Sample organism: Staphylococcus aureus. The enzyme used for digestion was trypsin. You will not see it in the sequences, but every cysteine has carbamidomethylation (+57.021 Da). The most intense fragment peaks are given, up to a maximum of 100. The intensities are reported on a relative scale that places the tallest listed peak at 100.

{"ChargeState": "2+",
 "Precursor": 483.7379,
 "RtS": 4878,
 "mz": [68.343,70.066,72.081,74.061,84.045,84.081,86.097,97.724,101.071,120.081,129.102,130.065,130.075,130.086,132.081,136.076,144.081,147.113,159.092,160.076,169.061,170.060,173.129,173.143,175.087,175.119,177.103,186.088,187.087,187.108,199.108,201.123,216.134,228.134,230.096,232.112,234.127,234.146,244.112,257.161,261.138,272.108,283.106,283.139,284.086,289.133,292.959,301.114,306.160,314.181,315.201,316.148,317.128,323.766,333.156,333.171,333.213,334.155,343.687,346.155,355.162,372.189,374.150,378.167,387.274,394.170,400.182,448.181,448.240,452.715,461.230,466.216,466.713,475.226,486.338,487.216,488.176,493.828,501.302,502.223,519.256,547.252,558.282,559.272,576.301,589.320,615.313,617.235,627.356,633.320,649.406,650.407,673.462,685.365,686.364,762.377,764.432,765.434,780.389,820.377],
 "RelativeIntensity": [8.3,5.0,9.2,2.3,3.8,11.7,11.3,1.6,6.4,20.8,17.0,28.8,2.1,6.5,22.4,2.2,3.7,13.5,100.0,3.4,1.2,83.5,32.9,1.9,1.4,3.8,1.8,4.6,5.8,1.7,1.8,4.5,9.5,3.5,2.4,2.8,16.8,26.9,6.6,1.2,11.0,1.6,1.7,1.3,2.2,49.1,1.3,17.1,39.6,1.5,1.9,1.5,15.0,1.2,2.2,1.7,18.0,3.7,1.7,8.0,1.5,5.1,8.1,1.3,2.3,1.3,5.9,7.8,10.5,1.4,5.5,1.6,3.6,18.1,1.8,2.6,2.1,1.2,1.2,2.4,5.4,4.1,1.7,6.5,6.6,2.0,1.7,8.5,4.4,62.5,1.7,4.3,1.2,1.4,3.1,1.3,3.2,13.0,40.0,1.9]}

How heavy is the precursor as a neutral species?
Subtract 1.00728 from the m/z and multiply the result by 2: 965.461 Da.

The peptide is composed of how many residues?
8 residues.

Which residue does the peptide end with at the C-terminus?
Lysine, symbol K.

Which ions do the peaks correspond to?
imm. W 159.092, y6 633.320, y7 780.389, a2 306.160, y2 234.146, imm. F 120.081, p-NH3²⁺ 475.226, y3 333.213, int GQD 301.114, y1-H2O 129.102, y1 147.113, imm. K-NH3 84.081, y4 448.240, y2-H2O 216.134, imm. V 72.081, b5-NH3 617.235, int FGQD 448.181, y5 576.301, y5-NH3 559.272, y1-NH3 130.086, imm. Q 101.071, int GQDV 400.182, int GQ 186.088, imm. Q-NH3 84.045, b2 334.155, int FGQ 333.156, y3-H2O 315.201, y6-H2O 615.313, int VS 187.108, b2-H2O 316.148, y7-H2O 762.377

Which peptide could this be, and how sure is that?
WFGQDVSK [almost certain, 99%]
Probably co-isolated: TVDYVIVR [z=2] - y1 175.119, b2 201.123, y3 387.274, y4 486.338, y5 649.406, y6 764.432